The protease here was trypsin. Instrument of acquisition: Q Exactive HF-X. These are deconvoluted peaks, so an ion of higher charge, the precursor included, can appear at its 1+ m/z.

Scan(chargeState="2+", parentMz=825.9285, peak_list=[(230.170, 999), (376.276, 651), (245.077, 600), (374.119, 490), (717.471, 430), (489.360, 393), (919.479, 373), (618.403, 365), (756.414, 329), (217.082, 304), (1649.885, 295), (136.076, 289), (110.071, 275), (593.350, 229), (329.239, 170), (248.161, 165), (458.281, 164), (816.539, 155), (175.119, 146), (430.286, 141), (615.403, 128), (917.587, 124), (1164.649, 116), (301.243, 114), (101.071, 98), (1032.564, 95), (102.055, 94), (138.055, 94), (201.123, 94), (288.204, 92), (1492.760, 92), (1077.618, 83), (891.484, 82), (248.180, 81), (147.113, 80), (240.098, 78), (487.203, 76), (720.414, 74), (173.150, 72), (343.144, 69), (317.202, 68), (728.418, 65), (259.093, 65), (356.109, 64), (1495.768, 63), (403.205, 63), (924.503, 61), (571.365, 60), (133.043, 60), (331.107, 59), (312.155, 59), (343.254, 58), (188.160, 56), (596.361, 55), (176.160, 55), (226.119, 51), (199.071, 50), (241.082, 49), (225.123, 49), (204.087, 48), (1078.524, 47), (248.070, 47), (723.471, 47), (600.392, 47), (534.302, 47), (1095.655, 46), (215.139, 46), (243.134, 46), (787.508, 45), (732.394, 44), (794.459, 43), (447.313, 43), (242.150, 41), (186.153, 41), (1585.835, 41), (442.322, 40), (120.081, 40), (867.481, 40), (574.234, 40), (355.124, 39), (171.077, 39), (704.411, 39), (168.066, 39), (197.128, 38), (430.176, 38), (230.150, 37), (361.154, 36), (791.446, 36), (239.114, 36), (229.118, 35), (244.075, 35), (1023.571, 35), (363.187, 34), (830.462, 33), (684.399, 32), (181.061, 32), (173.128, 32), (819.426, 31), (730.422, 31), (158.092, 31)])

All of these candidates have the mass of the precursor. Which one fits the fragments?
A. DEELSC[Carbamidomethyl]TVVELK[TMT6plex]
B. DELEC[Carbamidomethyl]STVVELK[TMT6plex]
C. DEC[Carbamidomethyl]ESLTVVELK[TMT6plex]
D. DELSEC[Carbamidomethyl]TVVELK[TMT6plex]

Choose A, DEELSC[Carbamidomethyl]TVVELK[TMT6plex].

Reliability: 99%
Fragment assignments:
102.055 imm E
133.043 imm C(cam)
217.082 a2
230.170 cleaved tag
245.077 b2
343.144 internal LSC[Carbamidomethyl]-H2O
356.109 b3-H2O
361.154 internal LSC[Carbamidomethyl]
374.119 b3
376.276 y1
487.203 b4
489.360 y2
574.234 b5
600.392 y3-H2O
618.403 y3
717.471 y4
816.539 y5
917.587 y6
1077.618 y7
1164.649 y8